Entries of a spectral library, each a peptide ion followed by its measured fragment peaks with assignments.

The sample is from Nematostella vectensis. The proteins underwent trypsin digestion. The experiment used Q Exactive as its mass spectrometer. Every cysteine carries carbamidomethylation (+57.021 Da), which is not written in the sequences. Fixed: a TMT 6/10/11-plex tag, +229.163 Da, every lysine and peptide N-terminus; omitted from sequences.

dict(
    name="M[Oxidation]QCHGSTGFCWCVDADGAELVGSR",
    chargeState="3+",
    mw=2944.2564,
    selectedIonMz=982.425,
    msms=[(1836.930, 100), (1900.927, 54), (788.423, 42, "y8"), (1089.513, 30, "y11"), (974.487, 25, "y10"), (319.171, 18, "y3"), (175.118, 17, "y1"), (1834.924, 17), (1159.547, 16), (1188.579, 15, "y12"), (1348.610, 14, "y13"), (1805.892, 13), (1223.545, 13, "a9"), (531.323, 13, "y5"), (133.043, 13, "Imm-C(cam)"), (1603.683, 12), (795.374, 11, "b5-64"), (738.354, 11, "b4-64"), (1104.473, 11, "b8"), (1187.542, 11, "b9-64"), (859.372, 11, "b5"), (1086.461, 11, "b8-18"), (475.259, 11), (230.169, 11, "tag ion"), (1040.475, 11, "b8-64"), (110.071, 11, "Imm-H"), (1347.572, 11, "b10-64"), (1022.464, 10), (1964.914, 10), (774.356, 10), (1411.571, 10, "b10"), (418.240, 9, "y4"), (1251.540, 9, "b9"), (1256.562, 9), (946.402, 9, "b6"), (1319.577, 8), (319.121, 8), (710.358, 8), (882.405, 8, "b6-64"), (1810.913, 8)]
)
ID confidence: 99%

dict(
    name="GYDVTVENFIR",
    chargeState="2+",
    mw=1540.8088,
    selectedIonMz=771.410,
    msms=[(1385.687, 100), (175.118, 90, "y1"), (565.280, 62, "b3"), (230.169, 57, "tag ion"), (120.081, 51, "Imm-F"), (1384.686, 45), (1108.552, 27), (765.395, 25, "b5"), (549.312, 25, "y4"), (977.539, 24, "y8"), (1367.666, 20), (287.191, 19, "b1"), (1313.651, 18), (747.385, 17, "b5-18"), (136.075, 17, "Imm-Y"), (993.505, 17, "b7"), (110.071, 15), (864.464, 14, "b6"), (664.349, 14, "b4"), (271.176, 13, "y2-17"), (846.453, 12, "b6-18"), (1107.548, 12, "b8"), (422.259, 12, "a2"), (1255.623, 11, "y10"), (176.159, 11), (158.092, 11, "y1-17"), (188.159, 10), (102.055, 10, "Imm-E"), (450.254, 9, "b2"), (112.087, 9, "Imm-R-17"), (376.274, 9), (233.164, 8), (1227.620, 8), (749.895, 7), (259.195, 7, "a1"), (244.092, 7, "internal EN"), (116.070, 7), (418.244, 7, "y3-17"), (1524.802, 7), (198.075, 6)]
)
ID confidence: 99%

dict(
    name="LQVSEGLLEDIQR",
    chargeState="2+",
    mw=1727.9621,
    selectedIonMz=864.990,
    msms=[(230.169, 100, "tag ion"), (175.119, 62, "y1"), (416.260, 58, "y3"), (1571.835, 56), (110.071, 46), (343.253, 41, "b1"), (471.311, 41, "b2"), (1313.707, 36, "b10"), (120.080, 28), (1159.589, 27, "y10"), (140.046, 26), (956.560, 24, "b7"), (376.275, 24), (570.378, 23, "b3"), (1570.837, 20), (136.075, 20), (1386.716, 20, "y12"), (315.258, 19, "a1"), (1258.653, 19, "y11"), (843.475, 18, "b6"), (943.518, 16, "y8"), (531.290, 16, "y4"), (786.454, 12, "b5"), (176.159, 11), (1499.789, 11), (1069.641, 11, "b8"), (1072.559, 10, "y9"), (188.159, 10), (1369.686, 10, "y12-17"), (158.092, 10, "y1-17"), (657.412, 9, "b4"), (101.071, 9, "Imm-Q"), (102.055, 9, "Imm-E"), (286.150, 9, "y2-17"), (201.123, 9), (542.385, 8, "a3"), (760.362, 8), (443.316, 8, "a2"), (115.087, 8), (1553.818, 8)]
)
ID confidence: 99%

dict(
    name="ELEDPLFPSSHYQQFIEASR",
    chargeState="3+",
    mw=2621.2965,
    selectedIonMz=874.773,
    msms=[(716.363, 100, "b4"), (120.080, 62, "Imm-F"), (110.071, 47, "Imm-H"), (926.498, 35, "b6"), (1549.731, 27, "y13"), (1141.557, 23, "y9"), (813.415, 21, "b5"), (1073.566, 20, "b7"), (978.497, 16, "y8"), (230.169, 16, "tag ion"), (175.118, 14, "y1"), (601.336, 14, "b3"), (333.186, 13, "y3"), (898.503, 12, "a6"), (359.211, 12, "b1"), (1278.623, 12, "y10"), (722.380, 10, "y6"), (472.295, 10, "b2"), (850.436, 10, "y7"), (376.274, 9), (1045.575, 8, "a7"), (225.097, 8, "internal SH"), (1365.648, 8, "y11"), (211.143, 8, "internal PL"), (381.185, 7), (140.046, 7), (995.505, 7), (462.230, 7, "y4"), (254.112, 7), (136.075, 6, "Imm-Y"), (1452.684, 6, "y12"), (197.102, 5, "internal SH-28"), (575.310, 5, "y5"), (1748.971, 5), (409.181, 5, "internal PSSH"), (185.091, 5, "internal PS"), (248.180, 5), (1696.795, 4, "y14"), (183.148, 4, "internal PL-28"), (961.465, 4, "y8-17")]
)
ID confidence: 99%

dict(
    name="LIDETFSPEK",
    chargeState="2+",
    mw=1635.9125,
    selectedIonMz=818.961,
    msms=[(230.169, 100, "tag ion"), (602.369, 66, "y3"), (571.363, 58, "b3"), (343.253, 56, "b1"), (376.274, 40, "y1"), (1479.786, 40), (689.401, 34, "y4"), (315.258, 27, "a1"), (1035.552, 24, "b7"), (456.337, 22, "b2"), (801.452, 21, "b5"), (700.405, 21, "b4"), (1066.558, 21, "y7"), (1181.585, 18, "y8"), (948.520, 18, "b6"), (1294.668, 16, "y9"), (937.516, 15, "y6"), (836.468, 14, "y5"), (176.159, 11), (1618.903, 11), (1478.788, 9), (188.159, 8), (920.525, 7, "a6"), (672.410, 7, "a4"), (1017.543, 7, "b7-18"), (1461.771, 7), (1261.647, 7, "b9"), (428.342, 6, "a2"), (1407.752, 6), (773.458, 6, "a5"), (1007.556, 6, "a7"), (1048.547, 6, "y7-18"), (930.510, 5, "b6-18"), (445.242, 5), (783.443, 4, "b5-18"), (505.317, 4, "y2"), (796.947, 4), (757.421, 3), (175.156, 3), (120.081, 3, "Imm-F")]
)
ID confidence: 99%

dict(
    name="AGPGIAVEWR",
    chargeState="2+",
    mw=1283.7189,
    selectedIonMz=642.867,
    msms=[(361.197, 100, "y2"), (1126.597, 57), (175.118, 56, "y1"), (230.169, 56, "tag ion"), (696.421, 49, "b6"), (924.531, 49, "b8"), (984.521, 31, "y9"), (301.206, 31, "b1"), (625.385, 30, "b5"), (795.488, 28, "b7"), (273.211, 22, "a1"), (358.227, 21, "b2"), (344.170, 20, "y2-17"), (1055.560, 18), (158.092, 17, "y1-17"), (597.390, 17, "a5"), (927.500, 16, "y8"), (512.301, 16, "b4"), (176.159, 11), (1109.571, 10), (188.159, 9), (896.536, 9, "a8"), (327.144, 8), (660.343, 7, "y5"), (348.714, 6), (112.087, 6, "Imm-R-17"), (767.495, 6, "a7"), (1266.711, 5), (299.149, 5), (313.196, 5), (330.232, 4, "a2"), (116.070, 4), (298.117, 4), (229.107, 4), (830.448, 4, "y7"), (455.202, 4), (339.201, 4, "internal PGIA"), (668.426, 4, "a6"), (102.055, 4, "Imm-E"), (490.239, 3, "y3")]
)
ID confidence: 99%